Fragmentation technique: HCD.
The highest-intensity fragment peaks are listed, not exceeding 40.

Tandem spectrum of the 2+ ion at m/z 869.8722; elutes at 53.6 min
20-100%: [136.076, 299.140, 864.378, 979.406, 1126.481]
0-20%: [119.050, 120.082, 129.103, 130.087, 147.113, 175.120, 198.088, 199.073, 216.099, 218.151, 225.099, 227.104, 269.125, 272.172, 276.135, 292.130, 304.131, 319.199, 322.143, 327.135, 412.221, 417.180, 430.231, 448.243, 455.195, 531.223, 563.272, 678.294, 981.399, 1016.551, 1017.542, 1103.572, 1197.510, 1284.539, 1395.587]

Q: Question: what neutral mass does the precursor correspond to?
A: The expression (m/z − 1.00728) × 2 evaluates to 1737.730 Da.

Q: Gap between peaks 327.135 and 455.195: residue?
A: Taking the difference yields 128.060, in agreement with glutamine (Q), residue mass 128.059.

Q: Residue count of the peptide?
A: 14 residues.

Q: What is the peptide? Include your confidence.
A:
1. YYQSAFDWDDETAK	near certain, 99%

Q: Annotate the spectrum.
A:
| m/z | ion |
|---|---|
| 120.082 | immonium F |
| 129.103 | y1-H2O |
| 130.087 | y1-NH3 |
| 136.076 | immonium Y |
| 147.113 | y1 |
| 198.088 | int. QS-H2O |
| 216.099 | int. QS |
| 218.151 | y2 |
| 292.130 | int. YQ |
| 299.140 | a2 |
| 319.199 | y3 |
| 327.135 | b2 |
| 430.231 | y4-H2O |
| 448.243 | y4 |
| 455.195 | b3 |
| 563.272 | y5 |
| 678.294 | y6 |
| 864.378 | y7 |
| 979.406 | y8 |
| 1126.481 | y9 |
| 1197.510 | y10 |
| 1284.539 | y11 |
| 1395.587 | y12-NH3 |